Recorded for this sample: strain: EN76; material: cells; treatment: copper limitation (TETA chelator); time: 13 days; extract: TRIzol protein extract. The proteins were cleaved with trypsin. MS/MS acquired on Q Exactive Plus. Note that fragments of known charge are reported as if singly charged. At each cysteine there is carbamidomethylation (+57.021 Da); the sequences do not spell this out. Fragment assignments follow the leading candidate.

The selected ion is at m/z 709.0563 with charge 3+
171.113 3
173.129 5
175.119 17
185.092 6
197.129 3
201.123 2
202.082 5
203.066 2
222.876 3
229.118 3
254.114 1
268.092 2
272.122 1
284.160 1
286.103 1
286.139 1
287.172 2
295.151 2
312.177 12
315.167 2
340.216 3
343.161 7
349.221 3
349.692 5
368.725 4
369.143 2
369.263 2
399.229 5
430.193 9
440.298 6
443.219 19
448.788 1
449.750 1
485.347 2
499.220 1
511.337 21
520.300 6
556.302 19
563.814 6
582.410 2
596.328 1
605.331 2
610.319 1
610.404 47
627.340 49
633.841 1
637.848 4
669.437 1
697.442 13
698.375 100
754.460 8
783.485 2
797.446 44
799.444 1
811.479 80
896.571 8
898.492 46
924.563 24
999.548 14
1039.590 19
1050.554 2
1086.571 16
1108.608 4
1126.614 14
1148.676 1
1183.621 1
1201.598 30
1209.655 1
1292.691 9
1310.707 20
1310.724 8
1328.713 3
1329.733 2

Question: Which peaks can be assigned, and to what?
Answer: y1 +R at 175.119 | y2 +H at 312.177 | y3 +M at 443.219 | y4 +L at 556.302 | y5 +A at 627.340 | y6 +A at 698.375 | y6++ at 349.692 | y7 +V at 797.446 | y7++ at 399.229 | y8 +T at 898.492 | y8++ at 449.750 | y9 +T at 999.548 | y10 +S at 1086.571 | y11 +D at 1201.598 | b3 +RVL at 369.263 | b4 +A at 440.298 | b5 +A at 511.337 | b6 +V at 610.404 | b7 +S at 697.442 | b7++ at 349.221 | b8 +G at 754.460 | b9 +G at 811.479 | b10 +I at 924.563 | b11 +D at 1039.590 | b11++ at 520.300 | b12 +S at 1126.614 | b12++ at 563.814 | b14 +TT at 1328.713 | y2-NH3 at 295.151 | y5-NH3 at 610.319 | b7-H2O++ at 340.216 | b8-H2O++ at 368.725 | b12-H2O at 1108.608 | b13-H2O at 1209.655 | b13-H2O++ at 605.331 | b14-H2O at 1310.707 | a6 at 582.410 | a7 at 669.437 | a9 at 783.485 | a10 at 896.571 | internal-AV at 171.113 | internal-TV-CO at 173.129 | internal-TV at 201.123 | internal-SGG at 202.082 | internal-DS at 203.066 | internal-ID at 229.118 | internal-GID at 286.139 | internal-AVSG at 315.167 | internal-GGID at 343.161

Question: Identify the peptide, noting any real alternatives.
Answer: RVLAAVSGGIDSTTVAALMHR, very high, 99%

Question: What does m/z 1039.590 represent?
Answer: Ion: b11. m/z: 1039.590. Corresponds to the first 11 residues (RVLAAVSGGID), charge 1+.

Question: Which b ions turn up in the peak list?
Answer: b3, b4, b5, b6, b7, b8, b9, b10, b11, b12 and b14.